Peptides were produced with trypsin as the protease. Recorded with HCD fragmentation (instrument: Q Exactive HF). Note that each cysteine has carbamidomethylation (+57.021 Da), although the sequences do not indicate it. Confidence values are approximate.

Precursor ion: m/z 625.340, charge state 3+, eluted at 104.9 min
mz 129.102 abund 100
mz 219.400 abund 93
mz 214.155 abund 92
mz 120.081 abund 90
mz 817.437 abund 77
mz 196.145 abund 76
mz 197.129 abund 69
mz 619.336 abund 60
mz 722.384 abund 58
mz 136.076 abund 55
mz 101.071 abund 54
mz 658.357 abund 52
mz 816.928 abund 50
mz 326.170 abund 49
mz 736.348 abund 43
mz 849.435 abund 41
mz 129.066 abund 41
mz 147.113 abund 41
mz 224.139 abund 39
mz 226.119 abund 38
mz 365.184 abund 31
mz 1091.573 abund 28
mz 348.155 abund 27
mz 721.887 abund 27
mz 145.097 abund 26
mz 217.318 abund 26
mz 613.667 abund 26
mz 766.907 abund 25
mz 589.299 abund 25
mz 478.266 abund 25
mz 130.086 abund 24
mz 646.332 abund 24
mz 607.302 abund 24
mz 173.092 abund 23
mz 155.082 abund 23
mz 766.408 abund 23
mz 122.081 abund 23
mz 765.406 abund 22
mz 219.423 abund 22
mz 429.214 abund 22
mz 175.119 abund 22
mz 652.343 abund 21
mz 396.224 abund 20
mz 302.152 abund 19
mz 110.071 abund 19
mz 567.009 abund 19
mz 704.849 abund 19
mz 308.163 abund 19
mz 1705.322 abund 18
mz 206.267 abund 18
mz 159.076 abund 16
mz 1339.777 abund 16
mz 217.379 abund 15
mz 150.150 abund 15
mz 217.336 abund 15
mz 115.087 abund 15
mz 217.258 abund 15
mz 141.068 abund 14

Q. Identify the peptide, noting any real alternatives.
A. QITAQQINKLEELW[Dioxidation]K
P(correct): 0.90
Other candidates: none

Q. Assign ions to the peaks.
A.
m/z 101.071: a1
m/z 129.102: y1-H2O
m/z 130.086: y1-NH3
m/z 145.097: internal-TA-CO
m/z 147.113: y1
m/z 155.082: internal-TA-H2O
m/z 173.092: internal-TA
m/z 214.155: a2
m/z 224.139: b2-H2O
m/z 326.170: b3-NH3
m/z 348.155: y2-NH3
m/z 365.184: y2
m/z 396.224: b4-H2O
m/z 478.266: y3
m/z 589.299: y4-H2O
m/z 607.302: y4
m/z 619.336: prec-H2O^3
m/z 652.343: b6-H2O
m/z 721.887: y11-H2O^2
m/z 722.384: y11-NH3^2
m/z 736.348: y5
m/z 766.408: y12^2
m/z 766.907: y12^2 13C
m/z 816.928: y13^2
m/z 817.437: y13^2 13C
m/z 849.435: y6
m/z 1091.573: y8